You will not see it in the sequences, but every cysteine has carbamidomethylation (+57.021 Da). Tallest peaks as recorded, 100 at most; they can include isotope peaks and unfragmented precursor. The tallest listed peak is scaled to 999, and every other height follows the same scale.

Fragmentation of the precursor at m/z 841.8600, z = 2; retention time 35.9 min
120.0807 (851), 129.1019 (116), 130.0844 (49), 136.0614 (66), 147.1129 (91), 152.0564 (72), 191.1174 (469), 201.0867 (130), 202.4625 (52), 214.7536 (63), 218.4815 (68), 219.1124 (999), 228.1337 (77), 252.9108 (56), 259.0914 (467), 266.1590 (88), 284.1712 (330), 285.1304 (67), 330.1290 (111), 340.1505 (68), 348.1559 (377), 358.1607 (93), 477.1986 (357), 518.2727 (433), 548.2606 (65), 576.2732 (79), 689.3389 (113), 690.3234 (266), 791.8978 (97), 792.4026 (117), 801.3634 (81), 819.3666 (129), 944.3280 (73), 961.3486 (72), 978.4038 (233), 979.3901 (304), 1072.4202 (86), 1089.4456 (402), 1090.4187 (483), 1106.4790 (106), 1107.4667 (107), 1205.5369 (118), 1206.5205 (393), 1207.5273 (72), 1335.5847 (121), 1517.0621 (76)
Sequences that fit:
#1 FAEEVQCEGN(deam)SFHK, almost certain
Monoisotopic mass: 1681.7042 Da
Error: +0.7 ppm
Explained intensity: 82%
Bond coverage: 10 of 13
Taxon: Homo sapiens
Peak identities: 120.0807 [F immonium]; 129.1019 [y1-H2O]; 130.0844 [y1-NH3]; 147.1129 [y1]; 191.1174 [a2]; 201.0867 [AE internal]; 219.1124 [b2]; 228.1337 [VQ internal]; 259.0914 [EE internal]; 266.1590 [y2-H2O]; 284.1712 [y2]; 330.1290 [AEE internal]; 340.1505 [EEV-H2O internal]; 348.1559 [b3]; 358.1607 [EEV internal]; 477.1986 [b4]; 518.2727 [y4]; 576.2732 [b5]; 690.3234 [y6]; 801.3634 [y7-H2O]; 819.3666 [y7]; 979.3901 [y8]; 1089.4456 [y9-H2O]; 1090.4187 [y9-NH3]; 1107.4667 [y9]; 1206.5205 [y10]; 1207.5273 [y10 isotope]; 1335.5847 [y11]

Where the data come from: Material from Homo sapiens was analysed. Sample conditions: material: saphenous vein tissue; clinical group: normal saphenous vein; extract: 0.5 M NaCl extract. Fragmentation was carried out by HCD.